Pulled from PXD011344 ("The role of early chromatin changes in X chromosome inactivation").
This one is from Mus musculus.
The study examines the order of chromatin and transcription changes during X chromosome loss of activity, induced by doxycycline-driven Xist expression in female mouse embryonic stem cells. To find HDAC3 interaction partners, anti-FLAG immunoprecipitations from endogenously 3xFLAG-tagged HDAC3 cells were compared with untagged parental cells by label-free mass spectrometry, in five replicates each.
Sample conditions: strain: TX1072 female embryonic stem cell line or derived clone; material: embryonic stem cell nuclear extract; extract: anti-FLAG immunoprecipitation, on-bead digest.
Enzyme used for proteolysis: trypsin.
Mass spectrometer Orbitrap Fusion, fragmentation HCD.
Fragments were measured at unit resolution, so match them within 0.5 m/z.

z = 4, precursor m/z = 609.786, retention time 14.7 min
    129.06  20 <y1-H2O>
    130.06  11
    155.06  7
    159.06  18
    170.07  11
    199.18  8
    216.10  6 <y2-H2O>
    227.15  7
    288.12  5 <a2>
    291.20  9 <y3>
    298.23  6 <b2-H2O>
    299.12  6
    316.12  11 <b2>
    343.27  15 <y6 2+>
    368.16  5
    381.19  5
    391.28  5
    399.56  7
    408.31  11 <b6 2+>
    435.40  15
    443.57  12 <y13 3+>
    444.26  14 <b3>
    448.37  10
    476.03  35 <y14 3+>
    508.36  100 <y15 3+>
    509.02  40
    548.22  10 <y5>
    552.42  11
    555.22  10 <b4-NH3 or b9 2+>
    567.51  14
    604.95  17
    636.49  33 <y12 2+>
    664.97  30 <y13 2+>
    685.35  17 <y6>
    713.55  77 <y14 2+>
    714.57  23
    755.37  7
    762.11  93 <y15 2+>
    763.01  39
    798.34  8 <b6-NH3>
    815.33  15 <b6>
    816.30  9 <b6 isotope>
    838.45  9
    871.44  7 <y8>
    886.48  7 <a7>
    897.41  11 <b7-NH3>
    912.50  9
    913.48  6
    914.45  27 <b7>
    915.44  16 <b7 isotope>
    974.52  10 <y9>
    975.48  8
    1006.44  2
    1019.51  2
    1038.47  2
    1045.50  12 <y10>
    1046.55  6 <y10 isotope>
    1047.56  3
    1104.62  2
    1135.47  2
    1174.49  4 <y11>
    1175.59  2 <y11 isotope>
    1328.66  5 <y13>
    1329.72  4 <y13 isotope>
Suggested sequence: WEQKENVPPGPEACSVHQEGSK - high
PTMs: none
Chemical formula: C104H158N30O36S
Bonds covered: 14 of 21
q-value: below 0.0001
Protein: LIM domain and actin-binding protein 1 (Lima1, Q9ERG0)
Taxon: Mus musculus
Observed mass: 2435.115 Da